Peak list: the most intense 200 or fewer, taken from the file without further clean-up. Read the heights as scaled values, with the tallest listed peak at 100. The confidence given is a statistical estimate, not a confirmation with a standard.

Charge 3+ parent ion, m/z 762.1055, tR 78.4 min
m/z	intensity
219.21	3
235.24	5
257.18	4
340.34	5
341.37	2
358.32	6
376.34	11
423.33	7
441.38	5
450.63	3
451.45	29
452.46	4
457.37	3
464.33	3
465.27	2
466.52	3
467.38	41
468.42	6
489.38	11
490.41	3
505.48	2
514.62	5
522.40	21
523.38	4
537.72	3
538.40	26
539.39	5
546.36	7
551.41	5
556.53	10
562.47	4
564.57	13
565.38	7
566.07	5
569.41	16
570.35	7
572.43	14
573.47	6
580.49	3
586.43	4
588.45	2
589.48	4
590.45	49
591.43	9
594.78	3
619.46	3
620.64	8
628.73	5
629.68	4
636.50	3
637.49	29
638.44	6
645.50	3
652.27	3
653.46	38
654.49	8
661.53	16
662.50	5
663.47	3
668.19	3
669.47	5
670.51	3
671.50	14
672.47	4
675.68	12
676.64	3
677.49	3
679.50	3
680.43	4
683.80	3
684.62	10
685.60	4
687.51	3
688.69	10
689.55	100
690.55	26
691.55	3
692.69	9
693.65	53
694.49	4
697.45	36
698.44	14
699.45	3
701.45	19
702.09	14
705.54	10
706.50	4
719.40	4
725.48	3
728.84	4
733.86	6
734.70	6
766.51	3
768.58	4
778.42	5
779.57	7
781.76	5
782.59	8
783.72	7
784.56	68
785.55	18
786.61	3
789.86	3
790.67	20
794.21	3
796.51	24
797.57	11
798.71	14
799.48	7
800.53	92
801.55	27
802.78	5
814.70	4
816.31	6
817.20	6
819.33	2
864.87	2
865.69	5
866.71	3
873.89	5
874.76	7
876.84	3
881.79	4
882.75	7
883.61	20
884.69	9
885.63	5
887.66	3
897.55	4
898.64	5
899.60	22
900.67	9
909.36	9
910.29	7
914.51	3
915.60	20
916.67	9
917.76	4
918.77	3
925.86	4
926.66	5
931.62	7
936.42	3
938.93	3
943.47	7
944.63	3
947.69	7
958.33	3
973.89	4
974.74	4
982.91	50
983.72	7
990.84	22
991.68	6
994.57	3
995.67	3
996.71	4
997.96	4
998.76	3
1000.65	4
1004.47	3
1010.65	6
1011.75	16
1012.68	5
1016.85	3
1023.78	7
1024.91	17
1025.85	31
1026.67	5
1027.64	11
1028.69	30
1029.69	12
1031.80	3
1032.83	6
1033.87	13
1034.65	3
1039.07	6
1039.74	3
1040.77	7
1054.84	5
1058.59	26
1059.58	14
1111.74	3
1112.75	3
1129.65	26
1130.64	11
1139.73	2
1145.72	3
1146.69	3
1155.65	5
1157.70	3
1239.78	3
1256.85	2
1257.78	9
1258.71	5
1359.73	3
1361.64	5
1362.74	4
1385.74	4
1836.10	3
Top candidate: unassigned
Measured neutral mass: 2283.295 Da

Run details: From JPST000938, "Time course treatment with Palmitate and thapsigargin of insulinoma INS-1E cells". The origin of the sample is Rattus rattus. Conditions of this sample: material: INS-1E insulinoma cells; strain: INS-1E. The sample was digested using trypsin. Which instrument and fragmentation? LTQ Orbitrap Velos and CID. Low-resolution MS/MS; allow 0.5 m/z on fragment masses.